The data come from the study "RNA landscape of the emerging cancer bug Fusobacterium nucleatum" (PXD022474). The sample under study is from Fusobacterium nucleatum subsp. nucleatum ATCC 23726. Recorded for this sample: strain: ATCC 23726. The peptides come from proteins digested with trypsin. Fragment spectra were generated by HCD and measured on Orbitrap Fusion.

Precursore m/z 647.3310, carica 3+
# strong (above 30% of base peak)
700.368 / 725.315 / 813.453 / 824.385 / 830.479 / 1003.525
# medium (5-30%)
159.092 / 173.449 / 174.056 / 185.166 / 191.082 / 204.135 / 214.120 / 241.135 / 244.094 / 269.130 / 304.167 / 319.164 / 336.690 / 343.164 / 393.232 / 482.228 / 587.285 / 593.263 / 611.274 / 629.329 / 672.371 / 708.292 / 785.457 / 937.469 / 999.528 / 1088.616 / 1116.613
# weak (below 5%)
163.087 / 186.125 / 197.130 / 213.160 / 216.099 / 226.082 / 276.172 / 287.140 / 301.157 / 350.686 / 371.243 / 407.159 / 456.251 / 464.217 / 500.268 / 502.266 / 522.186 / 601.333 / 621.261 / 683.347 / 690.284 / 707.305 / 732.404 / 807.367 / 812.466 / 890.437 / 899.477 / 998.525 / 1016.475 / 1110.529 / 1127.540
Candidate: LTREEAIW(kyn)LVNEYDGK
Reliability: strong
Molecular formula: C86H134N22O29 | Intensity explained: 76% | Backbone bonds with an ion: 11 of 15 | Species: Fusobacterium nucleatum | Neutral mass: 1938.971 Da | Residues whose order the peaks leave open: L1-R3, G15-K16
Annotated peaks:
| m/z | ion |
|---|---|
| 700.368 | b6 |
| 813.453 | b7 |
| 725.315 | y6 |
| 824.385 | y7 |
| 1003.525 | b8 |
| 937.469 | y8 |
| 482.228 | y4 |
| 629.329 | b5 |
| 785.457 | a7 |
| 204.135 | y2 |
| 319.164 | y3 |
| 611.274 | y5 |
| 1116.613 | b9 |
| 672.371 | a6 |
| 244.094 | int NE |
| 708.292 | y6-NH3 |
| 1088.616 | a9 |
| 593.263 | y5-H2O |
| 343.164 | int VNE |
| 159.092 | immonium W |
| 304.167 | int IW(kyn) |
| 185.166 | int LV-CO |
| 214.120 | int VN |
| 1127.540 | y9 |
| 186.125 | b3++ |
| 276.172 | int IW(kyn)-CO |
| 464.217 | y4-H2O |
| 502.266 | b8++ |
| 522.186 | int NEYD |
| 216.099 | int NE-CO |
| 350.686 | b6++ |
| 301.157 | y3-H2O |
| 601.333 | a5 |
| 683.347 | b6-NH3 |
| 407.159 | int NEY |
| 707.305 | y6-H2O |
| 226.082 | int NE-H2O |
| 456.251 | int LVNE |
| 371.243 | b3 |
| 197.130 | b2-H2O |
| 213.160 | int LV |